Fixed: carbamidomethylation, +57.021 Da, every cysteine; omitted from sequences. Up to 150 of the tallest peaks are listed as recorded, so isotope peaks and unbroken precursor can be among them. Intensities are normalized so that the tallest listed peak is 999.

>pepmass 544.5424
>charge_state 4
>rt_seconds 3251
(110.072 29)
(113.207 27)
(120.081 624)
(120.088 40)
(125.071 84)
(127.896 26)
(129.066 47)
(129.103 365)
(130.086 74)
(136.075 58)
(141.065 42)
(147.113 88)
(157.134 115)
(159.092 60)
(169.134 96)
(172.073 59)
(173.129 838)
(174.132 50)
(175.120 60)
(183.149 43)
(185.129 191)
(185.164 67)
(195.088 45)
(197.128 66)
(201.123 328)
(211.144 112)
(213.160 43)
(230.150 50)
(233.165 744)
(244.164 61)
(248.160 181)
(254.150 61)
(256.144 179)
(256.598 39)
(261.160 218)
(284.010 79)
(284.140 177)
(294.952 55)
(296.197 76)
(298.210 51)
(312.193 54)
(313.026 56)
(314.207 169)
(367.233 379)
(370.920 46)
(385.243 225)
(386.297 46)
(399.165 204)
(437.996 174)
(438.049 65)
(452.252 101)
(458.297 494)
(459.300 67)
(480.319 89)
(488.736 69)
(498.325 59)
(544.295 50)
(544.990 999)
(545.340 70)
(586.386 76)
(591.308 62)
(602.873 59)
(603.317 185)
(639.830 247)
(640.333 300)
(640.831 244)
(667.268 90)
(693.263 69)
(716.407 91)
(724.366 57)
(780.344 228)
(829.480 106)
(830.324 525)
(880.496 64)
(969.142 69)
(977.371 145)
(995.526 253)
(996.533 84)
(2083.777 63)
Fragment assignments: y(1) = 147.113 | y(2) = 248.160 | y(4) = 458.297 | y(5) = 586.386 | y(7) = 880.496 | y(8) = 995.526 | y(9) 2+ = 591.308 | y(10) 2+ = 639.830 | b(2) = 201.123 | b(3) = 314.207 | b(4) = 385.243 | b(5) = 498.325 | y(1)-H2O = 129.103 | y(1)-NH3 = 130.086 | y(2)-H2O = 230.150 | b(3)-H2O = 296.197 | b(4)-H2O = 367.233 | b(5)-H2O = 480.319 | a(2) = 173.129 | int. ILA = 298.210 | int. PLT = 312.193 | int. PWD = 399.165 | imm(Y) = 136.075 | imm(W) = 159.092 | a(2) 13C = 174.132 | y(4) 13C = 459.300 | y(10) 2+ 13C = 640.333 | y(10) 2+ 13C2 = 640.831 | y(8) 13C = 996.533
Putative peptide: SILALVDGQPWDMYKPLTK
Match probability: 99%
Other candidates: none in contention
Modified residues: none | Molecular formula: C101H159N23O28S | Calculated monoisotopic mass: 2174.1446 Da | Mass error: -1.9 ppm | Bond coverage: 12 of 18

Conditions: Species of origin: Homo sapiens. Proteins were subjected to digestion with trypsin. Spectra were acquired by HCD fragmentation.